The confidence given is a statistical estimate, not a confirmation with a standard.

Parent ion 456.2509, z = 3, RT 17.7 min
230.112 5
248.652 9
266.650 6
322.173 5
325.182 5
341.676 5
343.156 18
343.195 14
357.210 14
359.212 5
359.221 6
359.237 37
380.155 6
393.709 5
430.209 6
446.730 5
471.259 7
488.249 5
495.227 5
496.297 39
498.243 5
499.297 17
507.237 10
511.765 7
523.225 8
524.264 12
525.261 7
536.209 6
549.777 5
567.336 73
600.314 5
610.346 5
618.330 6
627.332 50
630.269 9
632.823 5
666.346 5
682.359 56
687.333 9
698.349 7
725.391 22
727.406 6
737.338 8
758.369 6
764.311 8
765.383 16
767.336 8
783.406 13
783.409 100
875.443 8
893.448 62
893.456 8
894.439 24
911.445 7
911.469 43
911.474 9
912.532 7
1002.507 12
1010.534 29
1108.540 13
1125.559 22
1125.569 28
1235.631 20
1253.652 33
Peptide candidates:
1) LKDVQTDAHLAR, probability 99%
PTMs: none | Theoretical neutral mass: 1365.7365 Da | Precursor mass error: -4.1 ppm | Cleavages seen: 9 of 11 | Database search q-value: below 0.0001 | From protein: Succinate dehydrogenase flavoprotein subunit (CCNA_03642, A0A0H3CCQ9) | Location: 433-444 | Protein's organism: Caulobacter vibrioides | Measured neutral mass: 1365.731 Da | Termini: one end was not made by the enzyme
Peaks accounted for: int. QT (230.112) | y4++ (248.652) | b6++ (343.195) | b3 (357.210) | y3 (359.237) | y4 (496.297) | y5 (567.336) | y11-H2O++ (618.330) | y11++ (627.332) | y6 (682.359) | y7 (783.409) | y8-H2O (893.456) | y8-NH3 (894.439) | y8 (911.469) | y9 (1010.534) | y10-NH3 (1108.540) | y10 (1125.569) | y11-H2O (1235.631) | y11 (1253.652)

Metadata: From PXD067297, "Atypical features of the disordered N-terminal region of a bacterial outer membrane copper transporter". In terms of species, the sample is from Caulobacter vibrioides NA1000. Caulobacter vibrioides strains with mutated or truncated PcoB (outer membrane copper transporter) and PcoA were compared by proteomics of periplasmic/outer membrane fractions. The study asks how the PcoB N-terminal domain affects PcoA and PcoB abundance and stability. Experimental condition: strain: NA1000; medium: PYE. Proteins were proteolysed with trypsin. Data acquired on timsTOF Pro.